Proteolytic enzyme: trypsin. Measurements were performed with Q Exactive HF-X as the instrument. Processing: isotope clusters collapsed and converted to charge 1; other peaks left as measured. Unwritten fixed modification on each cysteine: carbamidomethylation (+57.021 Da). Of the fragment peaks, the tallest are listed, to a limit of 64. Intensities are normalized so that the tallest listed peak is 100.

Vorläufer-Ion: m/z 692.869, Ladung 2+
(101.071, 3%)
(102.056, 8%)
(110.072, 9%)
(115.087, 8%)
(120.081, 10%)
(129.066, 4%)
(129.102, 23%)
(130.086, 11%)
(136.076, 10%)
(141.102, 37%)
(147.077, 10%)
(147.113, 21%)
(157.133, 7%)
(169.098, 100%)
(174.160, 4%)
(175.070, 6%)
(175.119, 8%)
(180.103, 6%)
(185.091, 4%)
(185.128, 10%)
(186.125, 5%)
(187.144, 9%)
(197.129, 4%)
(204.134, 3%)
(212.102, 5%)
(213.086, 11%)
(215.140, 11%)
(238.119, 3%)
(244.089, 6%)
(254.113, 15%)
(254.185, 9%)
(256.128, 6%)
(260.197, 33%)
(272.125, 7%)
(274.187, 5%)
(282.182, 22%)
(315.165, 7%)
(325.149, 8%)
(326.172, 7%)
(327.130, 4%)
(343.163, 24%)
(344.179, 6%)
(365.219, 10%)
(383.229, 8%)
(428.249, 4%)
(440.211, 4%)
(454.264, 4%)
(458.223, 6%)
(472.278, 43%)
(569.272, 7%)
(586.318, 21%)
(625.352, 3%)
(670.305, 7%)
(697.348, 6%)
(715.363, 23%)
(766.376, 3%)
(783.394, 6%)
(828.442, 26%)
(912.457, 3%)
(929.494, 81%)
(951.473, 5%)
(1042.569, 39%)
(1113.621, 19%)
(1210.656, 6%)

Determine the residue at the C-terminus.
K, that is, lysine.

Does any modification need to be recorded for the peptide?
None.

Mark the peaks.
y1 +K at 147.113, y2 +I at 260.197, y4 +PD at 472.278, y5 +N at 586.318, y6 +E at 715.363, y7 +L at 828.442, y8 +T at 929.494, y9 +I at 1042.569, y10 +A at 1113.621, y11 +P at 1210.656, b2 +SS at 175.070, b3 +P at 272.125, b4 +A at 343.163, y1-H2O at 129.102, y1-NH3 at 130.086, y4-H2O at 454.264, y6-H2O at 697.348, y8-NH3 at 912.457, b3-H2O at 254.113, b4-H2O at 325.149, a2 at 147.077, a4 at 315.165, internal PA-CO at 141.102, internal AI-CO at 157.133, internal PA at 169.098, internal SP at 185.091, internal AI at 185.128, internal IT-CO at 187.144, internal IT-H2O at 197.129, internal NP at 212.102, internal PD at 213.086, internal IT at 215.140, internal SPA-H2O at 238.119, internal SPA at 256.128, internal PAI at 282.182, internal PDI at 326.172, internal NPD at 327.130, internal TLE at 344.179, internal PAIT at 383.229, internal NPDI at 440.211, internal TLEN at 458.223, internal PAITLE at 625.352, imm E at 102.056

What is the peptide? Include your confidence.
SSPAITLENPDIK, probability 0.99

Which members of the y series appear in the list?
y1, y2, y4, y5, y6, y7, y8, y9, y10 and y11.

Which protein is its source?
NADH-cytochrome b5 reductase 3 (Cyb5r3, P20070), residues 30 to 42.

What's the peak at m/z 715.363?
The ion y6 accounts for m/z 715.363: the last 6 residues (ENPDIK), charge 1+.

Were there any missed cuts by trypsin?
No.